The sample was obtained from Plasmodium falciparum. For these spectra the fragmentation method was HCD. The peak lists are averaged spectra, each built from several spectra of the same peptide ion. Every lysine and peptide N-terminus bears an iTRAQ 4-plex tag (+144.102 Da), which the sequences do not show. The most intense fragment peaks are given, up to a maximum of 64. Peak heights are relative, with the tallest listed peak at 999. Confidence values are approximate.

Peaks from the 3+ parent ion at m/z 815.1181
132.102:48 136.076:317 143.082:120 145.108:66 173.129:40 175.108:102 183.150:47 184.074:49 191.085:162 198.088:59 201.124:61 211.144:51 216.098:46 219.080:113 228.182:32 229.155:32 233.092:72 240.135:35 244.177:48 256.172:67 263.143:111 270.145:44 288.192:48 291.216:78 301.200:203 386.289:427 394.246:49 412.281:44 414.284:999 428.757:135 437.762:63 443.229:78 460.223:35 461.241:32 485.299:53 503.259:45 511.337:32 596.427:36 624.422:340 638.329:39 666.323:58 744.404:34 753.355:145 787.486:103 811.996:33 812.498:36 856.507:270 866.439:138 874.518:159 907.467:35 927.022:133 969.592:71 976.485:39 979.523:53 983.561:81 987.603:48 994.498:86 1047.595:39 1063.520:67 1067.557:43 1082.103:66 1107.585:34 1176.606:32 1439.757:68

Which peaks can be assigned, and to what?
y1 132.102, y2 263.143, b1 244.177, b2 301.200, b3 414.284, b4 511.337, b5 624.422, b6 787.486, b7 874.518, b8 987.603, b12++ 811.996, b14++ 927.022, b15++ 983.561, b16++ 1047.595, y4-H2O 460.223, b7-H2O 856.507, b8-H2O 969.592, b17-H2O++ 1082.103, a3 386.289, a5 596.427, internal SI-CO 173.129, internal IP-CO 183.150, internal SM-CO 191.085, internal QS-H2O 198.088, internal SI 201.124, internal IP 211.144, internal QS 216.098, internal SM 219.080, internal PLYS 461.241, internal KDD 503.259, internal SYKD 638.329, internal YKDD 666.323, imm. Y 136.076, cleaved tag 145.108, b12++ iso1 812.498

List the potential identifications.
VGIPLYSILSYKDDIQSMI
Probability correct: 0.99
Other possibilities: none